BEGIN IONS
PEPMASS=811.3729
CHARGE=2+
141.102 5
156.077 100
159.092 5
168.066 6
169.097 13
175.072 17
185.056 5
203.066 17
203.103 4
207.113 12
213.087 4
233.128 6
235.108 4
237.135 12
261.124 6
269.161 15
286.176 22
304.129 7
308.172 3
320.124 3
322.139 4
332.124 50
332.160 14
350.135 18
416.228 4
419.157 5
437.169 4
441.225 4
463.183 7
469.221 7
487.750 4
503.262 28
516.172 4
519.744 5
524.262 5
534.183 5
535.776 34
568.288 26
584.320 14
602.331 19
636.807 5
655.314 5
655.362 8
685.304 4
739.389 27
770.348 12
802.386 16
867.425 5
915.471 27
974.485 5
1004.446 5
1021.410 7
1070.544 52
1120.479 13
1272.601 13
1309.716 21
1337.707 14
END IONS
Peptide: DSFSDPYAHVSFLH
Est. probability: 90%
PTMs: none
Formula: C75H100N18O23
Theoretical neutral mass: 1620.7209 Da
Bonds covered: 10 of 13
Neutral mass: 1620.731 Da
Order not shown by the fragments: D1-S2, P6-A8
Annotation:
156.08 → y1
269.16 → y2
416.23 → y3
503.26 → y4
602.33 → y5
739.39 → y6
1070.54 → y9
535.78 → y9²⁺
1272.60 → y11
636.81 → y11²⁺
203.07 → b2
350.14 → b3
437.17 → b4
584.32 → y5-H2O
185.06 → b2-H2O
332.12 → b3-H2O
419.16 → b4-H2O
534.18 → b5-H2O
175.07 → a2
322.14 → a3
207.11 → internal SF-CO
213.09 → internal DP
233.13 → internal PY-CO
235.11 → internal SF
237.14 → internal HV
261.12 → internal PY
308.17 → internal AHV
332.16 → internal PYA
463.18 → internal SDPY
469.22 → internal PYAH
568.29 → internal PYAHV

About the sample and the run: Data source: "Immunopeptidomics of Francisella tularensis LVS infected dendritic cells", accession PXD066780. No protease was used to prepare these peptides. MS used: Q Exactive.